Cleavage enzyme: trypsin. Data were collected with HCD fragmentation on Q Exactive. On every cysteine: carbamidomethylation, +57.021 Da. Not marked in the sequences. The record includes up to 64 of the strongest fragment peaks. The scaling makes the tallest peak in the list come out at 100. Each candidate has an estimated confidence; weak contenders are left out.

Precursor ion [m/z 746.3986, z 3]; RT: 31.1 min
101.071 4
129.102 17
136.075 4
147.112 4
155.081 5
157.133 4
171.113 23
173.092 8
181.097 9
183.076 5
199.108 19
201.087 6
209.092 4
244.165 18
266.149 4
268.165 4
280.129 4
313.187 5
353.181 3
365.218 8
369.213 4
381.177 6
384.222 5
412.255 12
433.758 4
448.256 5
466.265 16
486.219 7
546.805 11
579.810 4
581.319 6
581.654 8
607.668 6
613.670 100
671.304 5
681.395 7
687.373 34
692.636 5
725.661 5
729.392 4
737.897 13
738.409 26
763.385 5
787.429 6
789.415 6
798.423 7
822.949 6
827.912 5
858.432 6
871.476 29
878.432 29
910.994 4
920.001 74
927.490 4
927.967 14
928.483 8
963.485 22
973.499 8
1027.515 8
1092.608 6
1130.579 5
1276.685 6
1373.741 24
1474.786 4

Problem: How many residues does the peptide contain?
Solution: 23 residues in total.

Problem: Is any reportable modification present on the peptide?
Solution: No.

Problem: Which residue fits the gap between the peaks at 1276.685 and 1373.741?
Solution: Spacing 97.056 -> proline (P), residue mass 97.053.

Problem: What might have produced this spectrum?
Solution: EAPTPPAVTPPSPEKGPATPAPK
P(correct): 99%
Not ruled out: none in contention

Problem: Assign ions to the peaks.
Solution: 129.10 y1-H2O+, 147.11 y1+, 155.08 internal GP, 171.11 internal AV, 173.09 a2+, 181.10 internal PT-H2O, 183.08 b2-H2O+, 199.11 internal PT, 201.09 b2+, 244.17 y2+, 266.15 internal PPA, 268.17 internal PAV, 280.13 b3-H2O+, 365.22 internal PPAV, 369.21 internal PAVT, 381.18 b4-H2O+, 412.26 y4+, 433.76 y9++, 466.27 internal PPAVT, 546.81 y11++, 581.32 y12-H2O++, 681.40 y7+, 687.37 y14++, 737.90 y15++, 738.41 y8+, 787.43 y16++, 822.95 y17++, 871.48 y18++, 910.99 y19-H2O++, 920.00 y19++, 1092.61 y11+, 1276.69 y13+, 1373.74 y14+, 1474.79 y15+

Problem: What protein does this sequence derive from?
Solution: Nascent polypeptide-associated complex subunit alpha, muscle-specific form (NACA, E9PAV3), residues 1612 to 1634.

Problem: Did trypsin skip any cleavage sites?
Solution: No cut occurred after K15, so the count is 1.

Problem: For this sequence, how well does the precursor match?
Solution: Referenced to the computed m/z of 746.3986, the error is 0.0 ppm.

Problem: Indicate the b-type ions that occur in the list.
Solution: b2.